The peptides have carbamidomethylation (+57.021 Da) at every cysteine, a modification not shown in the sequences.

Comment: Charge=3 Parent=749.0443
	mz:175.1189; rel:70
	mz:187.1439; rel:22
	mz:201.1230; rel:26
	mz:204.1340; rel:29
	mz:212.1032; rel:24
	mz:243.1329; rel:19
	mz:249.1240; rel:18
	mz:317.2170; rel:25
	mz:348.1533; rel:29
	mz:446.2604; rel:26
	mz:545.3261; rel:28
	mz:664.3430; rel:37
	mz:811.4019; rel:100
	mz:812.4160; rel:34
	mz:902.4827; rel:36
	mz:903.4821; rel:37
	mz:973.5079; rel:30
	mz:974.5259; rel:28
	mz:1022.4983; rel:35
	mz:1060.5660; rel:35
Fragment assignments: 204.1340 y2; 212.1032 int(PN); 243.1329 int(IE); 317.2170 y3; 446.2604 y4; 545.3261 y5; 664.3430 b6; 811.4019 b7; 902.4827 y8; 903.4821 y8+i; 973.5079 y9; 1022.4983 b9; 1060.5660 y10
Ranking:
1) IGNHIEFPNYSADELVEIGK: 0.99
Molecular formula: C101H153N25O33
Backbone bonds with an ion: 10 of 19
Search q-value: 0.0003
Stretches of unproven order: I1-E6, P8-N9, D13-L15, G19-K20

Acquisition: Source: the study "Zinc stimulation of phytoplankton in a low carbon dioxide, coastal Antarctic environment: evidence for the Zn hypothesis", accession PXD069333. Recorded for this sample: organism: marine phytoplankton community (marine metagenome); material: seawater particulate biomass on GFF filter; setting: coastal Antarctic surface ocean, shipboard incubation. Peptides were produced with trypsin as the protease. The mass spectrometer was Orbitrap Fusion.